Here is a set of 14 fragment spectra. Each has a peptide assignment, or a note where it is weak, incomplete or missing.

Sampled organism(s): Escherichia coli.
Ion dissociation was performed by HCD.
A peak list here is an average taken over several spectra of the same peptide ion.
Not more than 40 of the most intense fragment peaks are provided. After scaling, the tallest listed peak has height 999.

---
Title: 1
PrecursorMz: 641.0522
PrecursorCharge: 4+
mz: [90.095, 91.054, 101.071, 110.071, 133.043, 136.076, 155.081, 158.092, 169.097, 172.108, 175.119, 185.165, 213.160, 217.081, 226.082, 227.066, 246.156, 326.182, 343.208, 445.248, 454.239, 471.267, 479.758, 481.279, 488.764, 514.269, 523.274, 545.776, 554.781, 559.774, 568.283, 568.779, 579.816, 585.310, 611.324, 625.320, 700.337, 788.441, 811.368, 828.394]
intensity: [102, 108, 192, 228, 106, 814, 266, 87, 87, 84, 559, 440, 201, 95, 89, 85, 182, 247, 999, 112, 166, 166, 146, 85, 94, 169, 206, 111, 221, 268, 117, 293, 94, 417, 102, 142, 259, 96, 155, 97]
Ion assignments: 175.119: y1, 246.156: y2, 343.208: y3, 172.108: y3^2+, 471.267: y4, 585.310: y5, 700.337: y6, 828.394: y7, 213.160: b2, 158.092: y1-NH3, 326.182: y3-NH3, 568.283: y5-NH3, 811.368: y7-NH3, 185.165: a2, 169.097: int(PA), 217.081: int(TD), 101.071: imm Q, 110.071: imm H, 136.076: imm Y
Top candidate: LVAMGGIGH(cam)T(cam)SCLYTDQDNQPAR
Probability: 45%
Close rivals: LVAM(cam)GGIGHT(cam)SCLYTDQDNQPAR [30%]; LVAMGGIGHT(cam)SCLYTD(cam)QDNQPAR [15%]
Taxon: Escherichia coli

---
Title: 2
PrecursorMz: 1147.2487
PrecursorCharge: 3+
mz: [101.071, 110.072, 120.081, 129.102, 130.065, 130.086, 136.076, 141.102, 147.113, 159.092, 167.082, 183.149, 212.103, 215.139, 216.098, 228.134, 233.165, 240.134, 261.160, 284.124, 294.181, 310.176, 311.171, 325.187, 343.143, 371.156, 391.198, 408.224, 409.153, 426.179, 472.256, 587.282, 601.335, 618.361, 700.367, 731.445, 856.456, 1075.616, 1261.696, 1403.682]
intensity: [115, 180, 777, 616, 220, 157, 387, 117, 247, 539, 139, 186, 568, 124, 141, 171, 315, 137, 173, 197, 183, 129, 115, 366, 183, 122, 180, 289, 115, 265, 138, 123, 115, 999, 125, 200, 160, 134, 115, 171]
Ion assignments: 147.113: y1, 294.181: y2, 408.224: y3, 618.361: y5, 731.445: y6, 1075.616: y9, 1261.696: y10, 261.160: b2, 129.102: y1-H2O, 130.086: y1-NH3, 391.198: y3-NH3, 601.335: y5-NH3, 1403.682: b13-CH4SO, 233.165: a2, 212.103: int(PN), 215.139: int(TL), 216.098: int(NT), 228.134: int(LN), 325.187: int(PLN), 343.143: int(PNM), 472.256: int(PLNF), 120.081: imm F, 136.076: imm Y, 159.092: imm W
Top candidate: FLNTLYTM(ox)GPSPEPNMT(ac)ILWSEKLPLNFK
Probability: 45%
Close rivals: FLNTLYTMGPSPEPNM(ox)T(ac)ILWSEKLPLNFK [45%]
Taxon: Escherichia coli

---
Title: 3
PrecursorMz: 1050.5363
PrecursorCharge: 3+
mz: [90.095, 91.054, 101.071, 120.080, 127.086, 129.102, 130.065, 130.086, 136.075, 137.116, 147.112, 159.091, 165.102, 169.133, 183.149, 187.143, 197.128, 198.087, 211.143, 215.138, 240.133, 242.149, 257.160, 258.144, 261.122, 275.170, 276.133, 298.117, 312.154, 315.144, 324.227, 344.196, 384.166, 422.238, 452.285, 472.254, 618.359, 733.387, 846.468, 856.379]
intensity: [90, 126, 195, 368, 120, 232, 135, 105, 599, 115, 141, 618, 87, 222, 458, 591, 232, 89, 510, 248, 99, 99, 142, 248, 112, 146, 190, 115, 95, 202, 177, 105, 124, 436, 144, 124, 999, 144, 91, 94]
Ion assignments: 147.112: y1, 275.170: y2, 422.238: y3, 618.359: y5, 733.387: y6, 846.468: y7, 215.138: b2, 129.102: y1-H2O, 130.086: y1-NH3, 257.160: y2-H2O, 258.144: y2-NH3, 197.128: b2-H2O, 856.379: b8-H2O, 187.143: a2, 183.149: int(PL-CO), 211.143: int(PL), 242.149: int(LQ), 261.122: int(YP), 276.133: int(FQ), 312.154: int(DPV), 315.144: int(WQ), 324.227: int(PLL), 344.196: int(PVF), 452.285: int(PLLQ), 472.254: int(PVFQ), 101.071: imm Q, 120.080: imm F, 136.075: imm Y, 159.091: imm W
Top candidate: TLSDWDGVWQS(carb)VYPLLQSGKLDPVFQK
Probability: 90%
Monoisotopic mass: 3148.5870 Da | Taxon: Escherichia coli

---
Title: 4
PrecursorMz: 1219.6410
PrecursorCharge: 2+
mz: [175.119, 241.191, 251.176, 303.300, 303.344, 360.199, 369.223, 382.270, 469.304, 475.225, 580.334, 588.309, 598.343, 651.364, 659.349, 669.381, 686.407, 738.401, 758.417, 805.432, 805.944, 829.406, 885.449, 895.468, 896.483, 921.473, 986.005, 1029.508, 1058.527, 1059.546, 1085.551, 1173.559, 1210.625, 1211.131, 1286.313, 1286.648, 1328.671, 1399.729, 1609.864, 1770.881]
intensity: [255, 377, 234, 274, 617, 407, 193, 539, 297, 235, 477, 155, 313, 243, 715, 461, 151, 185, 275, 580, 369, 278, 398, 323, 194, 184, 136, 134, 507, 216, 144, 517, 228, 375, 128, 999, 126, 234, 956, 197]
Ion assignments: 175.119: y1, 360.199: y3, 475.225: y4, 588.309: y5, 659.349: y6, 758.417: y7, 895.468: y8, 1058.527: y9, 1173.559: y10, 1286.648: y11, 1399.729: y12, 1609.864: y14, 805.432: y14^2+, 885.449: y15^2+, 1085.551: y19^2+, 382.270: b3, 469.304: b4, 598.343: b5, 669.381: b6, 829.406: b7, 251.176: b2-H2O, 580.334: b5-H2O, 651.364: b6-H2O, 241.191: a2, 1210.625: p-H2O^2+, 1211.131: p-NH3^2+, 805.944: y14^2+ isotope, 896.483: y8 isotope, 1059.546: y9 isotope
Top candidate: (ac)-LLLSEAC(cam)PLILDYHVALDNAR
Probability: 99%
Monoisotopic mass: 2437.2675 Da | Taxon: Escherichia coli

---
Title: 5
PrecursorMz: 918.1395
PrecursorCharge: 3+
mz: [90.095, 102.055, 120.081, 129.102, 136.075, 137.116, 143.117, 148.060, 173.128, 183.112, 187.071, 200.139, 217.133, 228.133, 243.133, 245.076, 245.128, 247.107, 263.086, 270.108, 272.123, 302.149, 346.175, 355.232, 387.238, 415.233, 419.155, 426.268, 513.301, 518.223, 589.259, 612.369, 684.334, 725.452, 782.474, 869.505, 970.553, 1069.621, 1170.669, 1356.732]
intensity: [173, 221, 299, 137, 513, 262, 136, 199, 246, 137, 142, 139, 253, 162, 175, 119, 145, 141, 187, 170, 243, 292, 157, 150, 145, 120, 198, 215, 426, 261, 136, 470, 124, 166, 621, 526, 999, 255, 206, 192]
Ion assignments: 387.238: y8^2+, 272.123: b3, 518.223: b5-H2O, 129.102: a2, 102.055: imm E, 120.081: imm F, 136.075: imm Y
Top candidate: VGDYTVAIGN(deam)PFGLGETVTSGIVSALGR(cit)
Probability: 60%
Close rivals: M(ox)STVTITDLARENVRNLTPYQSAR [5%]

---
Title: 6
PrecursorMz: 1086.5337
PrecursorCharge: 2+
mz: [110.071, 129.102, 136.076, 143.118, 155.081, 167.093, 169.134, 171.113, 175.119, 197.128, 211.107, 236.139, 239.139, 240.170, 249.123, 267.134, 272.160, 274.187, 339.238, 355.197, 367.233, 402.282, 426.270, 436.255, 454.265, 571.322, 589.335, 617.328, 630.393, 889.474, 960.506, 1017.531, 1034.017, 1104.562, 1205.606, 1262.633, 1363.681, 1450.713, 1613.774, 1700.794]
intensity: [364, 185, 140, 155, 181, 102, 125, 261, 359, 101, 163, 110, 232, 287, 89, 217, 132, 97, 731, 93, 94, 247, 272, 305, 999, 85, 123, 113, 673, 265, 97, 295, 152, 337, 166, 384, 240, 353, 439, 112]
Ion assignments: 175.119: y1, 274.187: y2, 402.282: y3, 630.393: y5, 889.474: y8, 960.506: y9, 1017.531: y10, 1104.562: y11, 1205.606: y12, 1262.633: y13, 1363.681: y14, 1450.713: y15, 1613.774: y16, 1700.794: y17, 171.113: b2, 143.118: a2, 136.076: imm Y
Top candidate: VAM(cam)LSYSTGTSGAGSDVEKVR
Probability: 99%
Monoisotopic mass: 2171.0528 Da | Taxon: Escherichia coli

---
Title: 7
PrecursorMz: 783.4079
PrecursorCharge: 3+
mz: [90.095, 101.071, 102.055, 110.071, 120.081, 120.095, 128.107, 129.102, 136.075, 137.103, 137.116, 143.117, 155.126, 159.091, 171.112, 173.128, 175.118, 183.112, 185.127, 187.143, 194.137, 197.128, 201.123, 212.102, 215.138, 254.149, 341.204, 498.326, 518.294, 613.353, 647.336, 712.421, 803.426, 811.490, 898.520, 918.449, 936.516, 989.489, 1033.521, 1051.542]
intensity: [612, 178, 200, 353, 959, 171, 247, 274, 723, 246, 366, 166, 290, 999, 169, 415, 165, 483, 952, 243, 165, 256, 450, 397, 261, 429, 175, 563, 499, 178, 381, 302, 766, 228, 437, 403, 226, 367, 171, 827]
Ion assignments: 989.489: y18^2+, 201.123: b2, 183.112: b2-H2O, 254.149: b3-H2O, 173.128: a2, 102.055: imm E, 136.075: imm Y
Top candidate: VTAVDAK(cam)GATVELADGVEGYLR(cam)
Probability: 30%
Close rivals: VTAVDAKGATVELADGVE(cam)GYLR(cam) [10%]; VTAVDAKGATVELAD(cam)GVEGYLR(cam) [10%]; VTAVDAKGATVE(cam)LADGVEGYLR(cam) [5%]

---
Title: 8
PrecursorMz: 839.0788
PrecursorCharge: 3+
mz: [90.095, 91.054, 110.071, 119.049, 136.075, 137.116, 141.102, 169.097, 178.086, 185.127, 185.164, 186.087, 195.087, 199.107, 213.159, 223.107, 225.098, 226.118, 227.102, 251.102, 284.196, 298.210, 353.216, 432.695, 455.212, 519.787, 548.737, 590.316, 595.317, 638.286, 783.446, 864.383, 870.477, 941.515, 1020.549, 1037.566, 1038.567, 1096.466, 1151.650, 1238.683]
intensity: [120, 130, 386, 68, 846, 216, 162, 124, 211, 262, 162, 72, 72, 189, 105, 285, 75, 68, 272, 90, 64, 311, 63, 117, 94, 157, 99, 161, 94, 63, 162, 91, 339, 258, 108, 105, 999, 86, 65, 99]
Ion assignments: 185.127: y1, 298.210: y2, 590.316: y4, 783.446: y6, 870.477: y7, 941.515: y8, 1038.567: y9, 519.787: y9^2+, 1151.650: y10, 1238.683: y11, 251.102: b2, 1020.549: y9-H2O, 1096.466: b10-H2O, 548.737: b10-H2O^2+, 223.107: a2, 141.102: int(PA-CO), 169.097: int(PA), 186.087: int(GQ), 195.087: int(HG), 199.107: int(PE-CO), 225.098: int(SH), 227.102: int(PE), 455.212: int(PELD), 110.071: imm H, 136.075: imm Y
Top candidate: YSPELDSHGQYSLPASGK(+8)YELR(+10)
Probability: 90%
Monoisotopic mass: 2514.2146 Da | Taxon: Escherichia coli

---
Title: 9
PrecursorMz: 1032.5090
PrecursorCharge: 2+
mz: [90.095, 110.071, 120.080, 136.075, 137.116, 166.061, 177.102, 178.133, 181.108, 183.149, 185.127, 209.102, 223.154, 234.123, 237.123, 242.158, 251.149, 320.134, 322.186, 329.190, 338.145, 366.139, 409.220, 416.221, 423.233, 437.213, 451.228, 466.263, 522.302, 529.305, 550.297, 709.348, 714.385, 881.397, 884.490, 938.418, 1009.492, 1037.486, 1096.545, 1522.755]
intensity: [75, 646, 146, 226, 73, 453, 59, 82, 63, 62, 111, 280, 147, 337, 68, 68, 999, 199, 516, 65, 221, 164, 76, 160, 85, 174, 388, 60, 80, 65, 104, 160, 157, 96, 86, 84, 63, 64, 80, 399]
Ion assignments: 251.149: b2, 322.186: b3, 451.228: b4, 550.297: b5, 223.154: a2, 423.233: a4, 522.302: a5, 181.108: int(HA-CO), 209.102: int(HA), 320.134: int(HAE-H2O), 338.145: int(HAE), 437.213: int(HAEV), 110.071: imm H, 120.080: imm F, 136.075: imm Y
Top candidate: IHAEVPLSEMF(deam)GYATQ(deam)LR
Probability: 85%
Close rivals: IHAEVPLSEMF(deam)GYATQLR(cit) [5%]
Monoisotopic mass: 2063.0034 Da | Taxon: Escherichia coli

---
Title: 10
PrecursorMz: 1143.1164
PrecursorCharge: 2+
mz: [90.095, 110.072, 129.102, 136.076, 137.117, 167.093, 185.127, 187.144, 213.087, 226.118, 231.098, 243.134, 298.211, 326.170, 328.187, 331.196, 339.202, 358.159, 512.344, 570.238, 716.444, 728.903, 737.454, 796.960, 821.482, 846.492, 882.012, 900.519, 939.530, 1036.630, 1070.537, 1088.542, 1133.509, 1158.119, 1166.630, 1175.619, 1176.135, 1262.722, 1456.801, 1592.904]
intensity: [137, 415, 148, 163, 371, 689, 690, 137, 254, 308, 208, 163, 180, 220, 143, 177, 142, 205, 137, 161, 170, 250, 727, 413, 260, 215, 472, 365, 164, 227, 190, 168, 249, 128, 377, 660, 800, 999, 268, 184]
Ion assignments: 185.127: y1, 298.211: y2, 512.344: y4, 737.454: y6, 900.519: y7, 231.098: b2, 213.087: b2-H2O, 326.170: b3-H2O, 570.238: b5-H2O, 339.202: int(PQL), 358.159: int(LED), 110.072: imm H, 136.076: imm Y
Top candidate: ETLEDAVK(+8)HPEKYPQLTIR(+10)
Probability: 90%
Monoisotopic mass: 2284.2182 Da | Taxon: Escherichia coli

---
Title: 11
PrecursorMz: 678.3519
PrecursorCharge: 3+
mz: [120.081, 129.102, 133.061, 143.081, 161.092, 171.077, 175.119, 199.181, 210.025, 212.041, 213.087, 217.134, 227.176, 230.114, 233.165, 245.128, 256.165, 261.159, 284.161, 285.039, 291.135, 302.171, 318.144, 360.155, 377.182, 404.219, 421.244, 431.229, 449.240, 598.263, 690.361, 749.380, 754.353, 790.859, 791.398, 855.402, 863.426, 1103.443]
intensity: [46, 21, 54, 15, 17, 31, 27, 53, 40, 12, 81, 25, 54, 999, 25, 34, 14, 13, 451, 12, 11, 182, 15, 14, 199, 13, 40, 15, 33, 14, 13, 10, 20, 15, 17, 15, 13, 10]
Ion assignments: 175.119: y1, 749.380: y7, 863.426: y8, 790.859: y14^2+, 227.176: b2, 199.181: a2
Top candidate: ILILHADHEQNAS(fo)TSTVR
Probability: 35%
Close rivals: ILILHADHEQNASTS(fo)TVR [30%]; ILILHADHEQNAST(fo)STVR [10%]; ILILHADHEQNASTST(fo)VR [10%]
Taxon: Escherichia coli

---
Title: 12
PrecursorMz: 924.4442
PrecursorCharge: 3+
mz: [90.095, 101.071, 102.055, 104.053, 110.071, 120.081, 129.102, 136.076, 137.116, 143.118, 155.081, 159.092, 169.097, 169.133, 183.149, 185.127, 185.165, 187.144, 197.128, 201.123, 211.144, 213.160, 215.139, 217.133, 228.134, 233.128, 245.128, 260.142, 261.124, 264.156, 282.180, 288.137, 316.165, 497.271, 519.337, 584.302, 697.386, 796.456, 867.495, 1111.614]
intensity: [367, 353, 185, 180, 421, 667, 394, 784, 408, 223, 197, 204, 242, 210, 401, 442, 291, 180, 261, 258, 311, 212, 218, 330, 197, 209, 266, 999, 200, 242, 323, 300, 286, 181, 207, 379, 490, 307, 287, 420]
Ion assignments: 185.127: y1, 282.180: y2, 497.271: y4, 584.302: y5, 697.386: y6, 796.456: y7, 867.495: y8, 1111.614: y10, 213.160: b2, 185.165: a2, 228.134: int(AVG), 316.165: int(PFA), 101.071: imm Q, 102.055: imm E, 104.053: imm M, 120.081: imm F
Top candidate: VLGENGQEAVGSMGDDTPFAVLSSQPR(+10)
Probability: 90%
Monoisotopic mass: 2770.3107 Da | Taxon: Escherichia coli

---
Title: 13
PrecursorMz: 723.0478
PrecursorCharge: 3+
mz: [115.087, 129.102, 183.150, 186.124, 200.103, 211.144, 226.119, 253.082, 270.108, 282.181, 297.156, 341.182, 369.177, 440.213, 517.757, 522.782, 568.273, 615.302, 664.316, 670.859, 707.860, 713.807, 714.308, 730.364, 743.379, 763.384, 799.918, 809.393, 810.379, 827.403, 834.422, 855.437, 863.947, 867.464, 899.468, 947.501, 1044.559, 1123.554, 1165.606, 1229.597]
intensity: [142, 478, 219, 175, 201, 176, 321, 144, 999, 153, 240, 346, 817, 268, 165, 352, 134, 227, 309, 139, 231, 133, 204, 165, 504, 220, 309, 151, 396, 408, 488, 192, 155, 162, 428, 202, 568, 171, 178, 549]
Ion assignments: 730.364: y6, 1229.597: y11, 615.302: y11^2+, 707.860: y13^2+, 743.379: y14^2+, 799.918: y15^2+, 863.947: y16^2+, 899.468: y17^2+, 1165.606: y11-CH4SO, 855.437: y16-NH3^2+, 867.464: y17-CH4SO^2+, 115.087: a1
Top candidate: (pam)-AQVAQIAGKPSSEVSM(ox)IHAR
Probability: 90%
Monoisotopic mass: 2166.1215 Da | Taxon: Escherichia coli

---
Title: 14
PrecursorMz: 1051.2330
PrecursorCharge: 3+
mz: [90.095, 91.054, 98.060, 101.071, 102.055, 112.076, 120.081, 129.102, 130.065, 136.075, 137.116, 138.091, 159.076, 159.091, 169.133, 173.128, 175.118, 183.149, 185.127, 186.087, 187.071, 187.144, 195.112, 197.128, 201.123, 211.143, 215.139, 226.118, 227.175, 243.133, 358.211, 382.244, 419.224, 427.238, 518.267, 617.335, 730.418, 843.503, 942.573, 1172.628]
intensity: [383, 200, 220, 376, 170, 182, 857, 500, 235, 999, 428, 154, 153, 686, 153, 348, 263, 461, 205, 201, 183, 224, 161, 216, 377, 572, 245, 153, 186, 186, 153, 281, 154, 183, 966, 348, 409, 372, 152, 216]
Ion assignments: 175.118: y1, 518.267: y5, 617.335: y6, 730.418: y7, 843.503: y8, 942.573: y9, 1172.628: y11, 201.123: b2, 173.128: a2, 382.244: int(PLK(carb)), 101.071: imm Q, 102.055: imm E
Top candidate: SIEPLK(carb)VALQDAGLSVSDIDDVILVGGQTR
Probability: 65%
Close rivals: (carb)-SIEPLKVALQDAGLSVSDIDDVILVGGQTR [25%]
Taxon: Escherichia coli